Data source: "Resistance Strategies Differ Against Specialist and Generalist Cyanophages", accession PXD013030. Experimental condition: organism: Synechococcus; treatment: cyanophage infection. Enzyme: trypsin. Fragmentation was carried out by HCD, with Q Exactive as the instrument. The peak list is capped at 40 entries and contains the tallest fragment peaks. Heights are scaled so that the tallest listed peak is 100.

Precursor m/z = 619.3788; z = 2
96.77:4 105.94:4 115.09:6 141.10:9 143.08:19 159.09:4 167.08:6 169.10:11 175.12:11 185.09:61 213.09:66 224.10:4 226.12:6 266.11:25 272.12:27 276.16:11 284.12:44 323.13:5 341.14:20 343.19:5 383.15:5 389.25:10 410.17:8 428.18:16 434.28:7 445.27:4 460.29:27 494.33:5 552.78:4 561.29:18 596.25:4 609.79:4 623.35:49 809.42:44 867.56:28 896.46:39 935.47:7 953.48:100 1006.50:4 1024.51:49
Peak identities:
115.09 a2+
143.08 b2+
272.12 b3+
434.28 y8++
445.27 y4+
867.56 y8+
Ranking:
#1 AAEVPIIVAINK (likely)
#2 AAEVPLIVAINK (long shot)
These differ only by I and L, which have the same mass.
Observed mass: 1236.743 Da